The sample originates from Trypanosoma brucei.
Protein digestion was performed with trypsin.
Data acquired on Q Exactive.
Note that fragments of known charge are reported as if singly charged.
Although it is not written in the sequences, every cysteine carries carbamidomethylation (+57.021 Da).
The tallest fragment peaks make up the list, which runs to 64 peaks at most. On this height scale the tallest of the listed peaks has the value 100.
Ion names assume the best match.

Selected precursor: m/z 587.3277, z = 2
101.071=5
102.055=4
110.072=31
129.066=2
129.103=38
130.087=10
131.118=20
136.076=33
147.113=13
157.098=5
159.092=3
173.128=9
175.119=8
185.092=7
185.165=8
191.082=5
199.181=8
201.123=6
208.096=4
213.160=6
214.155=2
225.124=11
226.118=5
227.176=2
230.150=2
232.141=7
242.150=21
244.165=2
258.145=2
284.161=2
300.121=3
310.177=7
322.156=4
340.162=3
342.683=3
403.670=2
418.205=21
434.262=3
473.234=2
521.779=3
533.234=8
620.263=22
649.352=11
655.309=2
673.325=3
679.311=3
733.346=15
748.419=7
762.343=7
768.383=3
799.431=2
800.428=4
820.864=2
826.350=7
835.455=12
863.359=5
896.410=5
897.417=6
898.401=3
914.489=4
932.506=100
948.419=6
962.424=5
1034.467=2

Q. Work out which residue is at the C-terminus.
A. The residue is lysine (K).

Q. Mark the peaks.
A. immonium Q at 101.071, y1-H2O at 129.103, y1-NH3 at 130.087, y1 at 147.113, a2 at 214.155, b2-NH3 at 225.124, b2 at 242.150, internal PSV at 284.161, y4 at 434.262, y10-H2O^2 at 521.779, y6 at 649.352, y7 at 748.419, y8 at 835.455, y9-H2O at 914.489, y9 at 932.506

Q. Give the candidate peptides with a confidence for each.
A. IQPSVSQSSIK (confidence 0.99)

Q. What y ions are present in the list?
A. y1, y4, y6, y7, y8 and y9.

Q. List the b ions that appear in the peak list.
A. b2.

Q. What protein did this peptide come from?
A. Katanin p60 ATPase-containing subunit A1 (KATNA1, Q38CB9), residues 658 to 668.